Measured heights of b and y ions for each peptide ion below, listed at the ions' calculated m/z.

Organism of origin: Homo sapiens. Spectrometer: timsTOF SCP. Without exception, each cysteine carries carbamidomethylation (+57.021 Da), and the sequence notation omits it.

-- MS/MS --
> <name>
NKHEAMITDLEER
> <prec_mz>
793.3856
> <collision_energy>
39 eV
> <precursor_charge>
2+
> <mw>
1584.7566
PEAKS
  [304.1616,52] y2
  [380.2041,64] b3
  [433.2041,41] y3
  [509.2467,63] b4
  [546.2882,100] y4
  [580.2838,24] b5
  [661.3151,37] y5
  [711.3243,46] b6
  [762.3629,53] y6
  [824.4083,25] b7
  [875.4469,40] y7
  [925.4560,22] b8
  [1006.4874,32] y8
  [1040.4829,52] b9
  [1077.5245,57] y9
  [1153.5670,47] b10
  [1206.5671,21] y10
  [1343.6260,35] y11

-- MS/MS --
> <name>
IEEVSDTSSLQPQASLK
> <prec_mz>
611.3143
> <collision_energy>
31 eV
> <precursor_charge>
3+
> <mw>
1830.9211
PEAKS
  [243.1339,59] b2
  [347.2289,51] y3
  [471.2449,41] b4
  [546.3246,61] y5
  [643.3774,96] y6
  [681.3490,62] y13^2+
  [771.4359,36] y7
  [971.5520,100] y9

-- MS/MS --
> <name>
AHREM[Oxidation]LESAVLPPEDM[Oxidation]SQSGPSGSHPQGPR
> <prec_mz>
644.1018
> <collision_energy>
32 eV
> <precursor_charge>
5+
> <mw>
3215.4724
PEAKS
  [329.1932,74] y3
  [418.2121,65] y8^2+
  [442.2082,55] b7^2+
  [461.7281,75] y9^2+
  [485.7242,57] b8^2+
  [494.2470,53] b4
  [510.2545,47] y10^2+
  [521.2427,100] b9^2+
  [538.7653,90] y11^2+
  [554.3045,69] y5
  [570.7770,42] b10^2+
  [582.2812,66] y12^2+
  [627.3190,72] b11^2+
  [689.8265,50] y14^2+
  [691.3635,67] y6
  [754.3665,42] b6
  [778.3954,54] y7
  [922.4490,46] y9
  [970.4411,76] b8
  [1038.9738,6] y20^2+
  [1041.4781,38] b9
  [1140.5466,61] b10
  [1504.6954,6] y28^2+